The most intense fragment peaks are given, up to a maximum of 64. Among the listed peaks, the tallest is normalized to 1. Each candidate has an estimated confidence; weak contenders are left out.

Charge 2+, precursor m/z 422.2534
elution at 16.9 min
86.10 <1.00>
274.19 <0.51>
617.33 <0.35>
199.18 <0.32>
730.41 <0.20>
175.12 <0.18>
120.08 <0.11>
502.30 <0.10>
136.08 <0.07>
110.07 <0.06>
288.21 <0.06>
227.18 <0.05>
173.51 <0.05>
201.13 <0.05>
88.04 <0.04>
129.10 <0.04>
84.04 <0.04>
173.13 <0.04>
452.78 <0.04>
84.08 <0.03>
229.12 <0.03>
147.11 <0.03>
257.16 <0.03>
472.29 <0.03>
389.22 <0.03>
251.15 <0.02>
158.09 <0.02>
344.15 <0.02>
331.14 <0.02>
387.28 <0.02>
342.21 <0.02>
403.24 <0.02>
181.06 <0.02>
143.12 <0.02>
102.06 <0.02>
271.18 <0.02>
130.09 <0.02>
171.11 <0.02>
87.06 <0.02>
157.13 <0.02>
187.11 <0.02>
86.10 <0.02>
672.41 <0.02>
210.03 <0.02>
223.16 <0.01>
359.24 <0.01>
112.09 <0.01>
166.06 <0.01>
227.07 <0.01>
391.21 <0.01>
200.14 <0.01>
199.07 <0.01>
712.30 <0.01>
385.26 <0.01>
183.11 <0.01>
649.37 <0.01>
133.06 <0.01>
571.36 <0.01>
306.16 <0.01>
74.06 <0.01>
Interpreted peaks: 86.10: imm(L/I), 274.19: y2, 617.33: y5, 199.18: a2, 730.41: y6, 175.12: y1, 502.30: y4, 227.18: b2, 201.13: int(LD-CO), 88.04: imm(D), 229.12: int(LD), 257.16: y2-NH3, 389.22: y3, 158.09: y1-NH3, 344.15: int(DID), 342.21: b3, 112.09: imm(R-NH3)
Putative peptide: ILDIDVR (prob. 99%)
Mods: none
Calculated monoisotopic mass: 842.4862 Da
Precursor mass error: +7.2 ppm
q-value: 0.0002
Protein: CCR4-associated factor 16 (CAF16, P43569)
Protein's organism: Saccharomyces cerevisiae
Neutral mass: 842.492 Da

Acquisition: Organism: Saccharomyces cerevisiae. Experimental condition: method: nano C18 LC, Orbitrap Fusion DDA, label-free. Protein cleavage by trypsin. Peptides were fragmented with HCD.